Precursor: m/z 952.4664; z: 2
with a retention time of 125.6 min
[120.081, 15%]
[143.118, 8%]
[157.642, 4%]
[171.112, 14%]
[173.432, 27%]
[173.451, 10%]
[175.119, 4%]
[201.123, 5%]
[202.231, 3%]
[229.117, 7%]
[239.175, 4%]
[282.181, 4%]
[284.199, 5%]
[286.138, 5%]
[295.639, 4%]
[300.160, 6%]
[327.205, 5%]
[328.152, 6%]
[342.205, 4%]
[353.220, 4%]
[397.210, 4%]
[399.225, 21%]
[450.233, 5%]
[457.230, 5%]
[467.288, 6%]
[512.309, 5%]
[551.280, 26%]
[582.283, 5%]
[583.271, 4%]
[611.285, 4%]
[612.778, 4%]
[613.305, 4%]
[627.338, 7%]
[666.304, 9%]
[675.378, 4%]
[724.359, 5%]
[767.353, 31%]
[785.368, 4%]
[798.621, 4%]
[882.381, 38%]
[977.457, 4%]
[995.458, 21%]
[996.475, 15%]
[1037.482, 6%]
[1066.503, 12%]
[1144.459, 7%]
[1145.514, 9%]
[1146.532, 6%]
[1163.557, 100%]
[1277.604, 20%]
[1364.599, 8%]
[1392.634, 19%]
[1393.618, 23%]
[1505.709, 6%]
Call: GLLDLDNPALDTDTSSTR 99%
Modified residues: none
Calculated monoisotopic mass: 1902.9171 Da
Backbone bonds with an ion: 14 of 17
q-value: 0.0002
Neutral mass: 1902.918 Da
Assignments:
[120.081, 15%] = none
[143.118, 8%] = a2
[157.642, 4%] = none
[171.112, 14%] = b2
[173.432, 27%] = none
[173.451, 10%] = none
[175.119, 4%] = y1
[201.123, 5%] = LD-CO internal
[202.231, 3%] = none
[229.117, 7%] = LD internal
[239.175, 4%] = none
[282.181, 4%] = PAL internal
[284.199, 5%] = b3
[286.138, 5%] = none
[295.639, 4%] = none
[300.160, 6%] = none
[327.205, 5%] = none
[328.152, 6%] = none
[342.205, 4%] = LLD internal
[353.220, 4%] = none
[397.210, 4%] = PALD internal
[399.225, 21%] = b4
[450.233, 5%] = y4
[457.230, 5%] = LDLD internal
[467.288, 6%] = none
[512.309, 5%] = b5
[551.280, 26%] = y5
[582.283, 5%] = y11++
[583.271, 4%] = none
[611.285, 4%] = none
[612.778, 4%] = none
[613.305, 4%] = none
[627.338, 7%] = b6
[666.304, 9%] = y6
[675.378, 4%] = none
[724.359, 5%] = b7-NH3
[767.353, 31%] = y7
[785.368, 4%] = none
[798.621, 4%] = none
[882.381, 38%] = y8
[977.457, 4%] = y9-H2O
[995.458, 21%] = y9
[996.475, 15%] = none
[1037.482, 6%] = none
[1066.503, 12%] = y10
[1144.459, 7%] = none
[1145.514, 9%] = none
[1146.532, 6%] = y11-NH3
[1163.557, 100%] = y11
[1277.604, 20%] = y12
[1364.599, 8%] = none
[1392.634, 19%] = y13
[1393.618, 23%] = none
[1505.709, 6%] = y14

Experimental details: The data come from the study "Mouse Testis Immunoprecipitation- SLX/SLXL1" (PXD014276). Species sampled: Mus musculus. Conditions of this sample: material: testis lysate; treatment: SLX/SLXL1 antibody immunoprecipitation. Digestion protease: trypsin. Fragmented by HCD.